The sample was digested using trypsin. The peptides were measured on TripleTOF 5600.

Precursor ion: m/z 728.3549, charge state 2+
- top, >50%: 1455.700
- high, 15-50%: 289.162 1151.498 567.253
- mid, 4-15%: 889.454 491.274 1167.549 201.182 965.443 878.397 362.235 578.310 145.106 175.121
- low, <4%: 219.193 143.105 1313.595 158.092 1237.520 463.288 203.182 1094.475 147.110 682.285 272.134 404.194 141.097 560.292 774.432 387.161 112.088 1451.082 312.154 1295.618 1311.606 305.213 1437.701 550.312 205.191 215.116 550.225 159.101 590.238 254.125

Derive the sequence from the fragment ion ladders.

Neutral precursor mass: 1454.695 Da, from m/z 728.3549 at charge 2+.

The y ladder begins at 19.018 (water plus a proton) and is read from the C-terminus:
y1 175.121: +156.103 = R
y? 289.162: +114.041 = a mass that would fit N, or G + G
y? 404.194: +115.032 = D
y? 567.253: +163.059 = Y
y? 682.285: +115.032 = D
y? 878.397: +196.112 = perhaps P + V (order unknown)
y? 965.443: +87.046 = S
y? 1094.475: +129.032 = E
Whole peptide (MH+) minus the last y ion: 361.23 = G with the terminal +304.21

Stepping through the b ions from the N-terminus, beginning from a proton (1.007):
b1 362.235: +361.228 = G with the terminal +304.21
b2 491.274: +129.039 = E
b3 578.310: +87.036 = S
b5 774.432: +196.122 = perhaps P + V (order unknown)
b6 889.454: +115.022 = D
b8 1167.549: +278.095 = perhaps D + Y, or F + M, or M + M(+15.99) (order unknown)
The gap from the last b ion to the whole peptide (MH+, less water) is 270.14, which corresponds to perhaps N + R (order unknown)

Together the steps give [iTRAQ8plex]-GES[gap 196.122]DYD[gap 114.041]R, with each open stretch written as its mass.

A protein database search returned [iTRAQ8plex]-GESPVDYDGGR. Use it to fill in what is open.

PV accounts for the 196.122 gap (calc. 196.121).
GG accounts for the 114.041 gap (calc. 114.043).
The peptide's calculated mass is 1454.694 Da.

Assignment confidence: 0.99
Peaks accounted for:
- 112.088: imm(R-NH3)
- 158.092: y1-NH3
- 175.121: y1
- 215.116: y2-NH3
- 272.134: y3-NH3
- 289.162: y3
- 305.213: intact tag
- 312.154: internal PVD
- 362.235: b1
- 387.161: y4-NH3
- 404.194: y4
- 463.288: a2
- 491.274: b2
- 550.225: y5-NH3
- 550.312: a3
- 560.292: b3-H2O
- 567.253: y5
- 578.310: b3
- 682.285: y6
- 774.432: b5
- 878.397: y8
- 889.454: b6
- 965.443: y9
- 1094.475: y10
- 1167.549: b8
- 1455.700: precursor